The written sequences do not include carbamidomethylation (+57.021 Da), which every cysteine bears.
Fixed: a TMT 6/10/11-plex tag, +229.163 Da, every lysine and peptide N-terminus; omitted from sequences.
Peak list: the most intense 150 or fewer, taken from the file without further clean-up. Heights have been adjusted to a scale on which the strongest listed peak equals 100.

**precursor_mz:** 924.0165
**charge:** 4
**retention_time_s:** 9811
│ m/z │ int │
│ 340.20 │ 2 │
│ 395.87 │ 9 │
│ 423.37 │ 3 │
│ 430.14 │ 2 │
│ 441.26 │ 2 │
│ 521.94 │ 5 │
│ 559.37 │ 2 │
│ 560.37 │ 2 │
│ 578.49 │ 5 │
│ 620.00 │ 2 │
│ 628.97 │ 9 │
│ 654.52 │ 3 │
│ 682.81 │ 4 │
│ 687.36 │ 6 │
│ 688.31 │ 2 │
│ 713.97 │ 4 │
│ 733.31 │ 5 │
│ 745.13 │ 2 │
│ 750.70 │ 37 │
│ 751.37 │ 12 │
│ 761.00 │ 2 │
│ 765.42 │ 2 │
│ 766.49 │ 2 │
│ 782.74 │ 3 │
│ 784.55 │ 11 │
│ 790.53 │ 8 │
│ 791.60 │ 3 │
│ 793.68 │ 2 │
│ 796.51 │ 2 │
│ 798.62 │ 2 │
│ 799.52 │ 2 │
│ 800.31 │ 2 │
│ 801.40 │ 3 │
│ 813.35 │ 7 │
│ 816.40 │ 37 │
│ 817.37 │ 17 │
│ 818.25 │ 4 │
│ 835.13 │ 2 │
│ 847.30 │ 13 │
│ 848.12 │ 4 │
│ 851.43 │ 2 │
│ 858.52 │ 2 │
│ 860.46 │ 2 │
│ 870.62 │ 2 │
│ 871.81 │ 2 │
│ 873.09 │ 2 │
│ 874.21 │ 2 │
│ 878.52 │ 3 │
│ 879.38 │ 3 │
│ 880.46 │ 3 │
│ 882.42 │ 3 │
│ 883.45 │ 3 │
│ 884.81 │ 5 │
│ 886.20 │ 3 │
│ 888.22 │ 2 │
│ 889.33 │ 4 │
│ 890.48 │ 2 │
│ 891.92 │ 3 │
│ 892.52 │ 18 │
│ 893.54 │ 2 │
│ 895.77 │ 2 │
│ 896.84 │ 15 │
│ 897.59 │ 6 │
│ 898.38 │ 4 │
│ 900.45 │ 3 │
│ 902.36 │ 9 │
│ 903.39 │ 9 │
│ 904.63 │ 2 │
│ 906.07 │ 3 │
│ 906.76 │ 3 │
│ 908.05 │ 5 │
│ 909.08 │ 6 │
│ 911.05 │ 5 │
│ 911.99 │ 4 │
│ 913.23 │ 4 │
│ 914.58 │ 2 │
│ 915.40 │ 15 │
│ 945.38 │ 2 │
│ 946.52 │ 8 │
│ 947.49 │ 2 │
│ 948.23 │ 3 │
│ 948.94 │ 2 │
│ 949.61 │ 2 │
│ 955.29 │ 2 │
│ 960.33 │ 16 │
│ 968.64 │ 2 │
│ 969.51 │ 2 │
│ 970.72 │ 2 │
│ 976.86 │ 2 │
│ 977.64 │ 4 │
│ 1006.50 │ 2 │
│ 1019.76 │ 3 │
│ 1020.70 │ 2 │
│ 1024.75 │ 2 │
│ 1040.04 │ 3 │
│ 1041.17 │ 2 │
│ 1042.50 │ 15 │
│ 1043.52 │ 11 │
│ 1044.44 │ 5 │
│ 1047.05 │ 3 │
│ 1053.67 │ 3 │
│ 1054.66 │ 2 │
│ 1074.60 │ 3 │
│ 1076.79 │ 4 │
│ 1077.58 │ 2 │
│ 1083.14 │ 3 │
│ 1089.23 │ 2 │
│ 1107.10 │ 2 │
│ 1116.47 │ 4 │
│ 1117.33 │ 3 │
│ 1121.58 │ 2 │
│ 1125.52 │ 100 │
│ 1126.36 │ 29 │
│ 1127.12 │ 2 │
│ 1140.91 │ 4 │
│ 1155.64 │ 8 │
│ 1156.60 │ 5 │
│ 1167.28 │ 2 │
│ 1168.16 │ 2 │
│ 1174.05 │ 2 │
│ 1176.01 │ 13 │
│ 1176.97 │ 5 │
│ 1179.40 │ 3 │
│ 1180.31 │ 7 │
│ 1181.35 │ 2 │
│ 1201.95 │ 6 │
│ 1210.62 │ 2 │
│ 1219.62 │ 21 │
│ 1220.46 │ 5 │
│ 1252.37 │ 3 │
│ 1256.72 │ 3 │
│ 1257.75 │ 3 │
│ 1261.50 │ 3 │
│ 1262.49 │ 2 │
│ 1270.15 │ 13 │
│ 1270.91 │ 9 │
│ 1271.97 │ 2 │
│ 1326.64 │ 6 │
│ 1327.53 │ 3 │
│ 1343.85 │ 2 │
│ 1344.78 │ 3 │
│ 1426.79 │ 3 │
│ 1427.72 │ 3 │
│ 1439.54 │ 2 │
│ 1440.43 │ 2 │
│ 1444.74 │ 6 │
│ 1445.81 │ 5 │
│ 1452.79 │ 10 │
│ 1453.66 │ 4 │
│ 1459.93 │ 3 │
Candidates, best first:
1) AEEQEPELTSTPNFVVEVTKTDGKK | confident
Modified residues: only the fixed ones; Calculated mass: 3692.0332 Da; Precursor mass error: +1.0 ppm; Explained intensity: 47%; Cleavages seen: 11 of 24; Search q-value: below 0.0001; Taxon: Rattus norvegicus; Precursor neutral mass: 3692.037 Da
Explained peaks:
y3++: 395.87
b3: 559.37
b9++: 628.97
b4: 687.36
b4 13C: 688.31
y14+++: 750.70
y15+++: 784.55
y3: 790.53
y3 13C: 791.60
b5: 816.40
b5 13C: 817.37
y9++ or y17+++: 847.30
y10++: 896.84
b14++: 902.36
y20+++: 960.33
b7: 1042.50
b7 13C: 1043.52
y14++: 1125.52
b8: 1155.64
b8 13C: 1156.60
y15++: 1176.01
y16++: 1219.62
b9: 1256.72
b9 13C: 1257.75
y17++: 1270.15
b11: 1444.74
b11 13C: 1445.81

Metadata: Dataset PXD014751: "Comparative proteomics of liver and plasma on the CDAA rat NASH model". In terms of species, the sample is from Rattus norvegicus. Recorded for this sample: strain: Han Wistar (RjHan:WI); time: 12 weeks on diet; diet: CDAA and CSAA animals mixed in one TMT plex. Digestion protease: trypsin. Fragmentation by CID; spectra measured on Orbitrap Fusion Lumos. Fragments were measured at unit resolution, so match them within 0.5 m/z.